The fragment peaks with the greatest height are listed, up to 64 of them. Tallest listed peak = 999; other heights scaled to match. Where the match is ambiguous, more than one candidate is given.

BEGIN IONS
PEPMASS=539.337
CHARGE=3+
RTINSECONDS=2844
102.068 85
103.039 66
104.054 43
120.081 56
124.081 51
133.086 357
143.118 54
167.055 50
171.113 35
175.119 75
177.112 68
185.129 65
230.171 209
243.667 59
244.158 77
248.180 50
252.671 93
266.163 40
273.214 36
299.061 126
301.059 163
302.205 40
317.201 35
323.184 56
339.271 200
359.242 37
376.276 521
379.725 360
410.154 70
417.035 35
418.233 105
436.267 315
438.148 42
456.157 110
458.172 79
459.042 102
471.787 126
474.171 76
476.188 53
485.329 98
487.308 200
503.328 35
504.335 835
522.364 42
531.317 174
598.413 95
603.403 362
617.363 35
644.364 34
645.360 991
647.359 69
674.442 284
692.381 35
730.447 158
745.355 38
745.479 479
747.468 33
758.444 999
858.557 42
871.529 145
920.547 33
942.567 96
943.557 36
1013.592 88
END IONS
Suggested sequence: [TMT6plex]-GMINIIAAVQK[TMT6plex] 99%
Modifications: a TMT 6/10/11-plex tag on the N-terminus and a TMT 6/10/11-plex tag on K11; Theoretical neutral mass: 1614.9897 Da; Intensity explained: 64%; Cleavages seen: 9 of 10; Protein: Receptor-type tyrosine-protein phosphatase alpha (Ptpra, P18052); Location: 735-745; Protein's organism: Mus musculus; Precursor neutral mass: 1614.989 Da; Residues whose order the peaks leave open: G1-M2
Marked peaks: 376.28 = y1, 504.34 = y2, 252.67 = y2^2+, 603.40 = y3, 302.21 = y3^2+, 674.44 = y4, 745.48 = y5, 858.56 = y6, 418.23 = b2, 531.32 = b3, 645.36 = b4, 758.44 = b5, 871.53 = b6, 942.57 = b7, 1013.59 = b8, 487.31 = y2-17, 244.16 = y2-17^2+, 503.33 = a3, 617.36 = a4, 730.45 = a5, 143.12 = internal AV-28, 171.11 = internal AV, 185.13 = internal IA, 104.05 = imm M, 230.17 = cleaved tag

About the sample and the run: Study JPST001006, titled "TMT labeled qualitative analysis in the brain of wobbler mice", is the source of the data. The sample material stems from Mus musculus. The study compares brain proteomes of wobbler mice, a model of amyotrophic lateral sclerosis (ALS), with wild-type littermates. Samples were TMT-labelled, pooled and fractionated at high pH; each run is one fraction of the pooled mixture. Sample conditions: material: brain; tmt mix: wobbler and wild type; fraction: 12. Proteins were digested with trypsin. Run on Q Exactive.